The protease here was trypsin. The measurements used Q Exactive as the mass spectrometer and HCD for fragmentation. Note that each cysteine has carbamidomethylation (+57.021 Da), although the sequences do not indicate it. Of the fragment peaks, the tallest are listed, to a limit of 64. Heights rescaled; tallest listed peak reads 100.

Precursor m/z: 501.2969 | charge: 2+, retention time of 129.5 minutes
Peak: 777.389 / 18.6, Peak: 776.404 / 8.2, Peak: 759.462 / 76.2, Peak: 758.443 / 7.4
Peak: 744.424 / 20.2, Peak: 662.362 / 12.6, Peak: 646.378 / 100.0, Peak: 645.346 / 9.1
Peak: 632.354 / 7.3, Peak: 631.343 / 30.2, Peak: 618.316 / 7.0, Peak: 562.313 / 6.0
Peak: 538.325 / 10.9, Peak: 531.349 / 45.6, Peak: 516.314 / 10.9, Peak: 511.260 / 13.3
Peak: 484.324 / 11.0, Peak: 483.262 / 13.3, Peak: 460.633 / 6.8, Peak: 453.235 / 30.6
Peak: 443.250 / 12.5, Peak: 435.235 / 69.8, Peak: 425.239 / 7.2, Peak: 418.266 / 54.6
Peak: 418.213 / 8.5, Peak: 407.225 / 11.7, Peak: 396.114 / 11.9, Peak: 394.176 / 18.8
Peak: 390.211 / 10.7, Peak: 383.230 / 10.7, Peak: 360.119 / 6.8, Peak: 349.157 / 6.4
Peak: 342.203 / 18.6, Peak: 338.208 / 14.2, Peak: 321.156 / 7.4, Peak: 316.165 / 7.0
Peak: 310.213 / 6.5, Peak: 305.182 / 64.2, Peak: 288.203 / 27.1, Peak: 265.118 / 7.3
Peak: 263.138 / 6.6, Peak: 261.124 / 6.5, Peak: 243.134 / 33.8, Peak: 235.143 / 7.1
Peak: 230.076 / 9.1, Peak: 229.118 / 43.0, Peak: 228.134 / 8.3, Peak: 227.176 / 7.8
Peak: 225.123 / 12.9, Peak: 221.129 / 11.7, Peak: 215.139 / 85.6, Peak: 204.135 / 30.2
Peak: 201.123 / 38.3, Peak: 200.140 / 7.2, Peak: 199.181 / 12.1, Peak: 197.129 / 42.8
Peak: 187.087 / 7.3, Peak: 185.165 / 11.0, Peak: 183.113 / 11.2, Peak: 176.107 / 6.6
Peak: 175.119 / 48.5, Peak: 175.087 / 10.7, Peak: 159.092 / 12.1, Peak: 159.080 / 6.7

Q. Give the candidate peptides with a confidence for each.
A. ELLDILTGK - secure, 99%

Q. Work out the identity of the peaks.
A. 199.181 [int LL-CO], 201.123 [y4-NH3 2+], 204.135 [y2], 215.139 [a2], 225.123 [b2-H2O], 227.176 [int LL], 229.118 [int LD], 243.134 [b2], 305.182 [y3], 338.208 [b3-H2O], 342.203 [int LLD], 418.266 [y4], 443.250 [int DILT], 453.235 [b4-H2O], 531.349 [y5], 646.378 [y6], 759.462 [y7]